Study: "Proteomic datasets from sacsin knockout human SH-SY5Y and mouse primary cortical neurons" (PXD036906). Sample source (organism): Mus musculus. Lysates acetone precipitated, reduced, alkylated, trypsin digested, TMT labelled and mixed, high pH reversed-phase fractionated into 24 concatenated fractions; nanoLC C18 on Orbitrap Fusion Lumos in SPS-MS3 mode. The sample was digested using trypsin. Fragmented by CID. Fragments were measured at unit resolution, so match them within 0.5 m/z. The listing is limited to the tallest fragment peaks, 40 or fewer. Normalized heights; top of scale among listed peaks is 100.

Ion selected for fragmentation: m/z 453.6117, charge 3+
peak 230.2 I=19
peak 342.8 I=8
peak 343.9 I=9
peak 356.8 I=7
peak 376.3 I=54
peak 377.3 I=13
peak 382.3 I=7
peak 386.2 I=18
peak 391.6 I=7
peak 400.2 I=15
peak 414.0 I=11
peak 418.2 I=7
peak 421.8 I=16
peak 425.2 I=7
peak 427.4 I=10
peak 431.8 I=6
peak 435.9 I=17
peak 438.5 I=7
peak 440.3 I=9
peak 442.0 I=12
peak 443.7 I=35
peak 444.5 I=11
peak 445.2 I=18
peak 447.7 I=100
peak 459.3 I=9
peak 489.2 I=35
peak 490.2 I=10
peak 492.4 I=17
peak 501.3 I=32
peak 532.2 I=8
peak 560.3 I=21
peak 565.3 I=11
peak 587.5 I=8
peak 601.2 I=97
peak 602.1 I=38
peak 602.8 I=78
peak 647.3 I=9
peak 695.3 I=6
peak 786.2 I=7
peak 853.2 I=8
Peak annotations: 376.3 [y1 +K[+229.1629]]; 489.2 [y2 +L]; 560.3 [y3 +A]; 647.3 [y4 +S]; 386.2 [b1 +[+229.1629]-R]; 356.8 [b3++ +YY]; 400.2 [b4++ +S]; 435.9 [b5++ +A]; 492.4 [b6++ +L]; 532.2 [b2-NH3]; 695.3 [b3-NH3]; 447.7 [precursor-H2O+++]; 377.3 [y1 13C]; 490.2 [y2 13C]
Leading candidate: [+229.1629]-RYYSALK[+229.1629] (confident, 99%)
PTMs: a TMT 6/10/11-plex tag on the N-terminus and a TMT 6/10/11-plex tag on K7
Chemical formula: C58[13C]8H105N13[15N]2O15
Calculated monoisotopic mass: 1357.8124 Da
Precursor mass error: +0.7 ppm
Bonds covered: 5 of 6
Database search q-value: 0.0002
Organism: Mus musculus
Observed mass: 1357.813 Da
Residues whose order the peaks leave open: none